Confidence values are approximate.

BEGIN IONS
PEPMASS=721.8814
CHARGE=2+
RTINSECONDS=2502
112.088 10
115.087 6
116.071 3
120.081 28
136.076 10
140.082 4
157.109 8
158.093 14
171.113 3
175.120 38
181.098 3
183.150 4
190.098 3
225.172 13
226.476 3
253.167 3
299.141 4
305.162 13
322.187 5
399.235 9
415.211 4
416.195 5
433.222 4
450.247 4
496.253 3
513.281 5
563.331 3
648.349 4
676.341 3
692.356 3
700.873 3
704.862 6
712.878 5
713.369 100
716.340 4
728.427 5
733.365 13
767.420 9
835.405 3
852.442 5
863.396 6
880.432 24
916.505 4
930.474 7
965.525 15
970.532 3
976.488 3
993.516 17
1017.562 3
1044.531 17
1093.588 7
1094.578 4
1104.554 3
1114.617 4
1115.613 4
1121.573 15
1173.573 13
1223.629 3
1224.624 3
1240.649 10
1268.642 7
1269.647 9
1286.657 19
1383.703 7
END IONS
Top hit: RLENYGFIQFR (weak, 50%); RLENYGFLQFR (weak, 50%)
Fragment assignments, taking the likeliest candidate:
imm. R-NH3: 112.09
imm. F: 120.08
imm. Y: 136.08
y1-H2O: 157.11
y1-NH3: 158.09
y1: 175.12
b2-NH3: 253.17
y2-NH3: 305.16
y2: 322.19
b3: 399.24
y3-NH3: 433.22
y3: 450.25
b4-NH3: 496.25
b4: 513.28
y4: 563.33
a5: 648.35
b5: 676.34
precursor-H2O++: 712.88
precursor-NH3++: 713.37
b6-NH3: 716.34
b6: 733.37
y6: 767.42
a7: 852.44
b7-NH3: 863.40
b7: 880.43
a8: 965.53
b8-NH3: 976.49
b8: 993.52
y8: 1044.53
b9-NH3: 1104.55
b9: 1121.57
y9: 1173.57
a10: 1240.65
b10: 1268.64
b10 iso1: 1269.65
y10: 1286.66

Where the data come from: Protease used: trypsin. The peptide ions were fragmented by HCD.